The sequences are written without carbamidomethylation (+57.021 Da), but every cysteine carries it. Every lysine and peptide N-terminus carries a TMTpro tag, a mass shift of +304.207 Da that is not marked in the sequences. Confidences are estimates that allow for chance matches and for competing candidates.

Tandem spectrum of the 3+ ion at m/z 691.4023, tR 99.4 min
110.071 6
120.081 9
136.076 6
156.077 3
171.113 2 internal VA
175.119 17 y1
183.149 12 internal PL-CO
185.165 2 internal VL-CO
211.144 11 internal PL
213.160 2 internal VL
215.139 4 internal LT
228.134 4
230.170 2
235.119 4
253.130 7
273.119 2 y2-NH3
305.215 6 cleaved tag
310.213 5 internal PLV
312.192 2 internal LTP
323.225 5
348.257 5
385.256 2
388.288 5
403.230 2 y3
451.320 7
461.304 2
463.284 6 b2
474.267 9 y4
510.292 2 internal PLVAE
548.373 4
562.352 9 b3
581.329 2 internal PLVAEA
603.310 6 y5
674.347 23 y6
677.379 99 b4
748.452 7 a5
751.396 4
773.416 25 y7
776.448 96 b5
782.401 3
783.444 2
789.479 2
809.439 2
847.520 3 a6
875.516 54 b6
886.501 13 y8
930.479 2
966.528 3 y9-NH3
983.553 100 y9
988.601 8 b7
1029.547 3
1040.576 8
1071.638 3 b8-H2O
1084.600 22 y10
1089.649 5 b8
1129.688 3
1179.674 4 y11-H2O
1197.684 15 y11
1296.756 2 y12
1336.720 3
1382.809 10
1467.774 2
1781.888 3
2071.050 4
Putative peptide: GTVDVVLTPLVAEALDR - 99%
PTMs: only the fixed ones | Molecular formula: C86[13C]7H159N21[15N]2O29 | Matched intensity: 82% | Neutral mass: 2071.185 Da

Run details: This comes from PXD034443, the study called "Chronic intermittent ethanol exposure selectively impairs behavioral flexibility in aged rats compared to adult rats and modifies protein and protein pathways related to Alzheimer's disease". Taxon: Rattus norvegicus. Sample conditions: material: hippocampus; time: aged (70 weeks old at start); tmt mix: ethanol gavage and water gavage rats; fraction: 3. Proteolysis was carried out with trypsin. Acquired on Q Exactive HF.